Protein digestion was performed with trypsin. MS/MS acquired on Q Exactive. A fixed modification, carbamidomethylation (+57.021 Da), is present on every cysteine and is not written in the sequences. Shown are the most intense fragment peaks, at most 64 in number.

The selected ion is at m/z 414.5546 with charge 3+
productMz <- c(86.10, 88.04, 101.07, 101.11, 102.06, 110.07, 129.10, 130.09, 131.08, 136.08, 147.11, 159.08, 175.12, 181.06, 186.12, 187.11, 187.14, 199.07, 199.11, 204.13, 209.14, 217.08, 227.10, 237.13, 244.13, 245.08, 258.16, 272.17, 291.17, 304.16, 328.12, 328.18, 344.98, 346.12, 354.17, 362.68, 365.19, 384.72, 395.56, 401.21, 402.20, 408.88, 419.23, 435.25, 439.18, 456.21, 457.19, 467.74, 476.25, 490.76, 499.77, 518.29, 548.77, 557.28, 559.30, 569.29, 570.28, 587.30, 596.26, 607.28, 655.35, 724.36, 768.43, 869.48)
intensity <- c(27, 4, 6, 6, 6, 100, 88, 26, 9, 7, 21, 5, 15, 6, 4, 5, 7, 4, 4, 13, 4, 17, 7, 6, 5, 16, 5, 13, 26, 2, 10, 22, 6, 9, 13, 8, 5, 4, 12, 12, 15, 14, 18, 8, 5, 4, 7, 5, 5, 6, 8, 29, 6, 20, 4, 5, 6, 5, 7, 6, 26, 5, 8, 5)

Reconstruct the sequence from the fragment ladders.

At charge 3+, a precursor m/z of 414.5546 gives a neutral mass of 1240.642 Da.

Reading the y ions from the C-terminus, with water plus a proton (19.018) as the start:
y1 147.11: +128.09 = K
y2 204.13: +57.02 = G
y3 291.17: +87.04 = S
y4 419.23: +128.06 = Q
y5 518.29: +99.06 = V
y6 655.35: +137.06 = H
y7 768.43: +113.08 = L/I
y8 869.48: +101.05 = T
Difference between MH+ and the last y ion: 372.17 = tentatively W + W

b ladder as read from the N-terminus, with a proton (1.007) as the base:
b2 244.13: +243.12 = perhaps D + K, or R + S (order unknown)
b(n) 587.30: +343.17 = an unassigned stretch
b(n) 724.36: +137.06 = H

The complement of y 869.48 lies 129.05 from b 244.13: E

Reading, N- to C-terminus: <243.12>ETLHVQSGK (unresolved stretches are given as masses). Mass does not tell L from I, so L stands for either.

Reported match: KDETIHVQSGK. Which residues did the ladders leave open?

243.12: KD, 243.122 by calculation
Whole peptide: calculated 1240.641 Da, measured 1240.642.

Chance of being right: 0.99
Peak labels: y1 147.11; y2 204.13; y3 291.17; y4 419.23; y5 518.29; y6 655.35; y6^2 328.18; y7 768.43; y7^2 384.72; y8 869.48; y8^2 435.25; y9^2 499.77; y10^2 557.28; b2 244.13; b5 587.30; b6 724.36; b6^2 362.68; b8^2 476.25; y1-H2O 129.10; y1-NH3 130.09; y2-H2O 186.12; y2-NH3 187.11; y4-H2O 401.21; y4-NH3 402.20; y9-H2O^2 490.76; y10-NH3^2 548.77; b2-NH3 227.10; b4-H2O 456.21; b4-NH3 457.19; b5-H2O 569.29; b5-NH3 570.28; b6-NH3^2 354.17; b8-NH3^2 467.74; a1 101.11; a5 559.30; parent-NH3^3 408.88; int(HV-CO) 209.14; int(DE-CO) 217.08; int(HV) 237.13; int(DE) 245.08; int(DET-H2O) 328.12; int(DET) 346.12; int(HVQ) 365.19; immonium L/I 86.10; immonium D 88.04; immonium Q 101.07; immonium E 102.06; immonium H 110.07